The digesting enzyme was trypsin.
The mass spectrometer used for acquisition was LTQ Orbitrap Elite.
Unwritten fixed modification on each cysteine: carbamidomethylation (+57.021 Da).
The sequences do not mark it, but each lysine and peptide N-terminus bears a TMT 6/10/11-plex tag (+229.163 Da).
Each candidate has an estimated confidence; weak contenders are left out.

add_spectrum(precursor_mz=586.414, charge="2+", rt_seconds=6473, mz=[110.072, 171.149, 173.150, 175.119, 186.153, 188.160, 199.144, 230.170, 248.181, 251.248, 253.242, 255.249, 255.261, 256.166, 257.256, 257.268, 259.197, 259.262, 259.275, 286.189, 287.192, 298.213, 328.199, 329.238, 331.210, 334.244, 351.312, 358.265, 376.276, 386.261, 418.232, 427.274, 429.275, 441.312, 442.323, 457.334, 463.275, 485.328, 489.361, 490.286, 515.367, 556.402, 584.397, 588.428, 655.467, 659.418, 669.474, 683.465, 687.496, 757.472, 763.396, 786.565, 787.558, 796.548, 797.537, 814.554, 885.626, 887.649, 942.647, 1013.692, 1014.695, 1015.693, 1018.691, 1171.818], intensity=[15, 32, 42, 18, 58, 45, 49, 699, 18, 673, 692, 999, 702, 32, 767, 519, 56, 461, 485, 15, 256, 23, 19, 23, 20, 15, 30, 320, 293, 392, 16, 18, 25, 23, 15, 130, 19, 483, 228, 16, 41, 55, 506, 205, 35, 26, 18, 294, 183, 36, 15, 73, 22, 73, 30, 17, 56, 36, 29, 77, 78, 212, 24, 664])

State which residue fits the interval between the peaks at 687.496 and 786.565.
Taking the difference yields 99.069, in agreement with valine (V), residue mass 99.068.

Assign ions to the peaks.
y1 +K = 376.28, y2 +L = 489.36, y3 +V = 588.43, y4 +V = 687.50, y5 +V = 786.57, y6 +V = 885.63, b1 +G = 287.19, b2 +V = 386.26, b3 +V = 485.33, b4 +V = 584.40, b5 +V = 683.47, b6 +L = 796.55, a1 = 259.20, a2 = 358.27, a3 = 457.33, a4 = 556.40, a5 = 655.47, precursor = 1171.82, internal VVV = 298.21, tag ion = 230.17

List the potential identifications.
GVVVVLK, 98%